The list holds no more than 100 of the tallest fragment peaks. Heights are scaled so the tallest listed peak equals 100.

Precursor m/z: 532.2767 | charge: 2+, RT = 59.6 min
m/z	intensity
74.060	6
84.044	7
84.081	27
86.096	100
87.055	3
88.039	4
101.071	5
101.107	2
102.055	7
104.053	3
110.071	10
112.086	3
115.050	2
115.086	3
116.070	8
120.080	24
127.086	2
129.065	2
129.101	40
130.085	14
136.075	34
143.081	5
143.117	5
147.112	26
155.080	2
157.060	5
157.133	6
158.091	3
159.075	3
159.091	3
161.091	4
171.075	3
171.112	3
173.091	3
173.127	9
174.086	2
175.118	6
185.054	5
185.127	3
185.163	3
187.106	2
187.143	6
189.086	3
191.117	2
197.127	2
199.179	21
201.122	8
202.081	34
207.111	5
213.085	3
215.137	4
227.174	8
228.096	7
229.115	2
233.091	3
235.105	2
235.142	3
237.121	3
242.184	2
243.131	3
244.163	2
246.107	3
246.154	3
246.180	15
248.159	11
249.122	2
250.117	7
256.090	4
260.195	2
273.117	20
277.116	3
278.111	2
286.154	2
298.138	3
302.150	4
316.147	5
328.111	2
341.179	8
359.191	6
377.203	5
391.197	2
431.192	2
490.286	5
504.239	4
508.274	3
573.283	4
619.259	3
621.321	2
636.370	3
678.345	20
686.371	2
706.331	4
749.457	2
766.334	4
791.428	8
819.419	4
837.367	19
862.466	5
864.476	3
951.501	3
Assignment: SNALGMIETK
Estimated probability: 99%
Alternatives: -
Cleavages seen: 8 of 9; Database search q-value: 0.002; Neutral mass: 1062.539 Da
Fragment assignments:
imm(T)	74.06
imm(E-H2O)	84.04
imm(K-NH3)	84.08
imm(L/I)	86.10
imm(N)	87.06
imm(K)	101.11
imm(E)	102.06
imm(M)	104.05
y1-H2O	129.10
y1-NH3	130.09
y1	147.11
a2	174.09
b2-NH3	185.05
b2	202.08
y2	248.16
b3-NH3	256.09
b3	273.12
internal LGM	302.15
y3-H2O	359.19
y3	377.20
internal GMIE	431.19
y4	490.29
y5	621.32
y6	678.35
y7	791.43
y8	862.47

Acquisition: Protease: trypsin. The fragmentation method was HCD, and the measurements were made on Q Exactive Plus.